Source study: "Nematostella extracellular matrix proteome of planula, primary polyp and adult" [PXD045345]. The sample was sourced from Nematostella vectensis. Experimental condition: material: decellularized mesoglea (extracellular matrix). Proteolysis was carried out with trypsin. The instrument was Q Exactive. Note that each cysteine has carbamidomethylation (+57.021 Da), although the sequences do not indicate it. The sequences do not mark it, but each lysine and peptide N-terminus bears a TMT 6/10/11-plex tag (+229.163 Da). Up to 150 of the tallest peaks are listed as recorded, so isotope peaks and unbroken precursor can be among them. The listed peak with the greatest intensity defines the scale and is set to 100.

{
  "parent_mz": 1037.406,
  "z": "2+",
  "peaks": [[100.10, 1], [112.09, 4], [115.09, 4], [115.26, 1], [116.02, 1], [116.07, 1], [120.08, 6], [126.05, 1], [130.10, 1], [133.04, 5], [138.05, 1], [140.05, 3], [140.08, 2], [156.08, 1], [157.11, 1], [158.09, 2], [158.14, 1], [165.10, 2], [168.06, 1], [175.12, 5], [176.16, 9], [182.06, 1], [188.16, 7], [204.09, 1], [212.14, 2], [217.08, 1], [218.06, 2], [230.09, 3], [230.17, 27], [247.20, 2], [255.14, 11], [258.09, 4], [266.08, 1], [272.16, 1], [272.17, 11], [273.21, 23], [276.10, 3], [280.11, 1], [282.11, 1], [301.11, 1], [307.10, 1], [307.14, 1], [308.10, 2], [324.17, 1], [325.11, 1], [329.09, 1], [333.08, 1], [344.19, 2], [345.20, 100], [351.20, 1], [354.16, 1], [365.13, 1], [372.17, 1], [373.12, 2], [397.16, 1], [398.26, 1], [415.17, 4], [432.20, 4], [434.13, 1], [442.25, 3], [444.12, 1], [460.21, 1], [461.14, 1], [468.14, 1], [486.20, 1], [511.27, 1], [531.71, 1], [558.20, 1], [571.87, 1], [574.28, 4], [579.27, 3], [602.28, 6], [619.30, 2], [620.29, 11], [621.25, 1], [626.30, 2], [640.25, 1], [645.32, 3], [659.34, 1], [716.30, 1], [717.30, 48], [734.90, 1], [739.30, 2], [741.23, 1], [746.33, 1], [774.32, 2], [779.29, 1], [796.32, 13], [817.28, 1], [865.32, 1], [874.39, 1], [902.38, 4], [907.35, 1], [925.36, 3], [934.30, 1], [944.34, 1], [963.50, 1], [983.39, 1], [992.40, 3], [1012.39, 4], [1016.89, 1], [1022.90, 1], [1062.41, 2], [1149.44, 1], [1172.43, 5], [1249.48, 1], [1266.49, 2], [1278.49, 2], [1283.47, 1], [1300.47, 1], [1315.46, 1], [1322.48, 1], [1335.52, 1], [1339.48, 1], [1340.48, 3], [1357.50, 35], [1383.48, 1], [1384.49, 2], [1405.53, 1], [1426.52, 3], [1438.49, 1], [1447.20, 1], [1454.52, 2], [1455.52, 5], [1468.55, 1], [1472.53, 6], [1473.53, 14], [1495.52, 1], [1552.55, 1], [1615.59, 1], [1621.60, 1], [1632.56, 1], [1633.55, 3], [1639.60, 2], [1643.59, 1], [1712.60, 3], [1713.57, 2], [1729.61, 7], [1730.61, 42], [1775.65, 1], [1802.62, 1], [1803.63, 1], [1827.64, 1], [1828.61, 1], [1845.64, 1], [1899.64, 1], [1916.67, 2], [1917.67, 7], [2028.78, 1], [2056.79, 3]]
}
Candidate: DPCDGQCSEGCFCPR
Reliability: 99%
Calculated monoisotopic mass: 2072.8012 Da
Explained intensity: 62%
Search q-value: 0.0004
Taxon: Nematostella vectensis
Observed mass: 2072.797 Da
Order not shown by the fragments: none
Fragment matches: 345.20 b1 | 717.30 b4 | 1357.50 y11 | 230.17 whole tag | 796.32 y6 | 255.14 y2-NH3 | 272.17 y2 | 1729.61 y14 | 120.08 imm(F) | 1472.53 y12 | 602.28 b3 | 175.12 y1 | 133.04 imm(C(cam)) | 1172.43 y9 | 415.17 y3-NH3 | 574.28 a3 | 1012.39 y8 | 258.09 int(PC) | 432.20 y3 | 902.38 b6 | 112.09 imm(R-NH3) | 230.09 int(PC-CO) | 925.36 y7 | 579.27 y4 | 1340.48 y11-NH3 | 442.25 b2 | 158.09 y1-NH3 | 373.12 int(PCD) | 774.32 b5 | 308.10 int(CF) | 739.30 y5 | 218.06 int(GC) | 1454.52 y12-H2O | 1062.41 b7 | 1278.49 b9 | 1632.56 y13 | 365.13 int(GCF) | 558.20 int(PCDGQ) | 1335.52 b10 | 461.14 int(CDGQ) | 1300.47 y10 | 280.11 int(CF-CO) | 157.11 y1-H2O | 779.29 y6-NH3 | 746.33 a5 | 217.08 int(SE) | 301.11 int(DGQ) | 1149.44 b8 | 874.39 a6 | 865.32 y14++ | 1339.48 y11-H2O | 468.14 int(CFC) | 434.13 int(CSEG) | 333.08 int(CDG) | 907.35 y7-H2O